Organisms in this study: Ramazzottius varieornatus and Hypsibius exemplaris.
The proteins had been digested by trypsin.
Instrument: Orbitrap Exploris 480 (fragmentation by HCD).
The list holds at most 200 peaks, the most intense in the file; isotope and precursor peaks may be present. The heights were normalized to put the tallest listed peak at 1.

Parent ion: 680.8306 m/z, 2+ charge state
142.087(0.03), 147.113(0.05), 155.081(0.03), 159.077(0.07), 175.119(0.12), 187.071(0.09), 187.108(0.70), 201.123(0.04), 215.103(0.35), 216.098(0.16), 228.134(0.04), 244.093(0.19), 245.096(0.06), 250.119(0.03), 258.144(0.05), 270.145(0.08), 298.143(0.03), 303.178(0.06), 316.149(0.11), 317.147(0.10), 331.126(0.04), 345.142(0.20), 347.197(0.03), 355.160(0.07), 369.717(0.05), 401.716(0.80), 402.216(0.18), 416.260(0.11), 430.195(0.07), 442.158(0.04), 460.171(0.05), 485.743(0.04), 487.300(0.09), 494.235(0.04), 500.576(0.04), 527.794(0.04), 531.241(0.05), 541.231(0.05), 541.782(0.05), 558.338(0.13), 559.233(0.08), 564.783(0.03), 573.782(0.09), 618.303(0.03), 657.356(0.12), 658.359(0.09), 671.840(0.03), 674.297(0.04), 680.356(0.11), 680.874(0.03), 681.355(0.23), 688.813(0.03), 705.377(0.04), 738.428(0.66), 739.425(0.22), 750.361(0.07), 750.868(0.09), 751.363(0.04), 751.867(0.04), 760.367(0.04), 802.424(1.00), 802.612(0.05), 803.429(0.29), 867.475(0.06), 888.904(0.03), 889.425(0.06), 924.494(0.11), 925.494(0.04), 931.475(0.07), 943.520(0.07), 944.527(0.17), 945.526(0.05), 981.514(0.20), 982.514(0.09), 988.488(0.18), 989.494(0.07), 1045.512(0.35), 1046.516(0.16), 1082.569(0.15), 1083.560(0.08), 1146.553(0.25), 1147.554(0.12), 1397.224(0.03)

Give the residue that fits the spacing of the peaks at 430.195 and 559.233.
Observed difference: 129.038. Matching residue: glutamate (E). Residue mass: 129.043.

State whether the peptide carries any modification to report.
Yes; oxidation on M8.

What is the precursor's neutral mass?
First m/z − 1.00728, then × 2: 1359.647 Da.

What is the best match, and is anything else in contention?
DVTGGEPM[Oxidation]AALQR
Estimated confidence: near certain

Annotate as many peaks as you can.
159.077 -> internal TG | 175.119 -> y1 | 187.071 -> internal GE | 187.108 -> a2 | 201.123 -> internal VT | 215.103 -> b2 | 216.098 -> internal TGG | 244.093 -> internal GGE | 245.096 -> internal PM[Oxidation] | 258.144 -> internal VTG | 298.143 -> b3-H2O | 303.178 -> y2 | 316.149 -> b3 | 345.142 -> internal TGGE | 355.160 -> b4-H2O | 369.717 -> y7-CH4SO^2 | 401.716 -> y7^2 | 402.216 -> y7^2 M+1 | 416.260 -> y3 | 430.195 -> b5 | 485.743 -> y9-H2O^2 | 487.300 -> y4 | 531.241 -> a6 | 541.231 -> b6-H2O | 541.782 -> y11-CH4SO^2 | 558.338 -> y5 | 559.233 -> b6 | 564.783 -> y11-H2O^2 | 573.782 -> y11^2 | 705.377 -> y6 | 738.428 -> y7-CH4SO | 739.425 -> y7-CH4SO M+1 | 802.424 -> y7 | 803.429 -> y7 M+1 | 924.494 -> y9-CH4SO | 925.494 -> y9-CH4SO M+1 | 931.475 -> y8 | 981.514 -> y10-CH4SO | 982.514 -> y10-CH4SO M+1 | 988.488 -> y9 | 989.494 -> y9 M+1 | 1045.512 -> y10 | 1046.516 -> y10 M+1 | 1146.553 -> y11 | 1147.554 -> y11 M+1

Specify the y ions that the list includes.
y1, y2, y3, y4, y5, y6, y7, y8, y9, y10 and y11.

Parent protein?
DUF19 domain-containing protein (RvY_00930-1, A0A1D1UEW8, Ramazzottius varieornatus), residues 165 to 177.